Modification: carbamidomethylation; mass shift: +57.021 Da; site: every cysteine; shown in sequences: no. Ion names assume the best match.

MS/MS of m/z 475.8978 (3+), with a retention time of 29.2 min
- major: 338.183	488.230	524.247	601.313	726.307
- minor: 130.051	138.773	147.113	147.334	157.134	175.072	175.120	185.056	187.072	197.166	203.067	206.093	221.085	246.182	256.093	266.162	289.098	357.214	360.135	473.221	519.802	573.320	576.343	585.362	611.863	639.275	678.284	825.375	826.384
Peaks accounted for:
  175.12 y1
  338.18 y2
  524.25 y4
  639.28 y5
  726.31 y6
  825.38 y7
  488.23 b4
  601.31 b5
  573.32 a5
  175.07 int SD-CO
  185.06 int SD-H2O
  187.07 int DA
  203.07 int SD
  289.10 int CQ
  360.14 int CQA
  473.22 int CQAL
  826.38 y7+i
Peptide candidates:
1. KCQALVSDADYR [0.99]
Molecular formula: C59H96N18O21S
Monoisotopic mass: 1424.6718 Da
Precursor error: -0.2 ppm
Intensity explained: 77%
Backbone bonds with an ion: 7 of 11
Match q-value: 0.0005
From protein: Nebulin (Neb, A0A571BF58)
Residues: 2366-2377
Protein's organism: Mus musculus
Observed mass: 1424.672 Da
Order not fixed by the main ion series: K1-A4, A9-D10

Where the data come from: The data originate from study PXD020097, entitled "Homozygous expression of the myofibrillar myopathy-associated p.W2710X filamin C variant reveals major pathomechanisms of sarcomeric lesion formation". Sampled organism(s): Mus musculus. Recorded for this sample: material: soleus muscle fiber sarcoplasm, laser-microdissected; extract: tryptic digest. Peptides were generated by digestion with trypsin. Run on Q Exactive.